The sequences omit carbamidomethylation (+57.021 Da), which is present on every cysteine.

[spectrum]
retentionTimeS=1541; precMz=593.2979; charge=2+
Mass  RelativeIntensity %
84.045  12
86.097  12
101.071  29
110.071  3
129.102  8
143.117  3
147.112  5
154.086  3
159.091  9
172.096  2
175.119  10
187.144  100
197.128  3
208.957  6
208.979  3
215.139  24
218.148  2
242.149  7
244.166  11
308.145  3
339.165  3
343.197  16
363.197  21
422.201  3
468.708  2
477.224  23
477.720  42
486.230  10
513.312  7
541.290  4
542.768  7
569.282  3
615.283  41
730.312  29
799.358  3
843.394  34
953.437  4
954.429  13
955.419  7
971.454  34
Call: TIQLDHDTSR
Assignment confidence: 0.99
Mods: none; Intensity explained: 86%; Cleavages seen: 7 of 9; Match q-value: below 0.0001; Taxon: Amycolatopsis mediterranei
Peak annotations: 84.045 [immonium Q-NH3], 86.097 [immonium L/I], 101.071 [immonium Q], 110.071 [immonium H], 175.119 [y_1], 187.144 [a_2], 197.128 [b_2-H2O], 215.139 [b_2], 242.149 [int(IQ)], 308.145 [y_5++], 343.197 [b_3], 363.197 [y_3], 422.201 [y_7++], 477.224 [y_8-H2O++], 477.720 [y_8-NH3++], 486.230 [y_8++], 542.768 [y_9++], 615.283 [y_5], 730.312 [y_6], 843.394 [y_7], 953.437 [y_8-H2O], 954.429 [y_8-NH3], 971.454 [y_8]

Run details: This one is from Amycolatopsis mediterranei S699. Recorded for this sample: material: cells. The protease here was trypsin. Analysis was carried out on Q Exactive.